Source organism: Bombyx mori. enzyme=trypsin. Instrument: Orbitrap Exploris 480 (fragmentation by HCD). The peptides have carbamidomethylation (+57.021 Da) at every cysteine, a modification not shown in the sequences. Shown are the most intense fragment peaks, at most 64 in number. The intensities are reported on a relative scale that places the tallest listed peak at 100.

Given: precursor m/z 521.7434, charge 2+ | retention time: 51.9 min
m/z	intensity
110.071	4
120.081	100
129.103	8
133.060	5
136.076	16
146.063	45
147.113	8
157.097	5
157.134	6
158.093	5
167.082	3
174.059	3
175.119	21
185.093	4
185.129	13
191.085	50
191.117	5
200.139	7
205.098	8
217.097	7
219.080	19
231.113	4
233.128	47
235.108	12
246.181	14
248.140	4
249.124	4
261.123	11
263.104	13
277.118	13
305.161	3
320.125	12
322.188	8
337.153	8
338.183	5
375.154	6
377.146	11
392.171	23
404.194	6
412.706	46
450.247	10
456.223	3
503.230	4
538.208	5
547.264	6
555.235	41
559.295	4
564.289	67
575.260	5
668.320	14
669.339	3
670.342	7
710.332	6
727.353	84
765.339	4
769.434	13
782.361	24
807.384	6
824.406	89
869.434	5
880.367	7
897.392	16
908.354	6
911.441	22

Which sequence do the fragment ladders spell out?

Precursor neutral mass is 1041.472 Da (m/z 521.7434, charge state 2+).

y-ion ladder, read starting at the C-terminus, from H2O plus a proton (19.018):
y1 175.119: +156.101 = R
y2 322.188: +147.069 = F
y3 450.247: +128.059 = Q
y4 564.289: +114.042 = N
y5 727.353: +163.064 = Y
y6 824.406: +97.053 = P
y7 911.441: +87.035 = S
What is left from the last y ion to MH+: 131.04 = M

For the matched peptide, MSPYNQFR, the calculated mass is 1041.470 Da.

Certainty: very strong
Peak assignments:
m/z 120.081: imm F
m/z 136.076: imm Y
m/z 157.097: int SP-CO
m/z 158.093: y(1)-NH3+
m/z 167.082: int SP-H2O
m/z 175.119: y(1)+
m/z 185.093: int SP
m/z 191.085: a(2)+
m/z 219.080: b(2)+
m/z 233.128: int PY-CO
m/z 261.123: int PY
m/z 305.161: y(2)-NH3+
m/z 322.188: y(2)+
m/z 404.194: y(6)-NH3++
m/z 412.706: y(6)++
m/z 450.247: y(3)+
m/z 456.223: y(7)++
m/z 547.264: y(4)-NH3+
m/z 564.289: y(4)+
m/z 710.332: y(5)-NH3+
m/z 727.353: y(5)+
m/z 807.384: y(6)-NH3+
m/z 824.406: y(6)+
m/z 911.441: y(7)+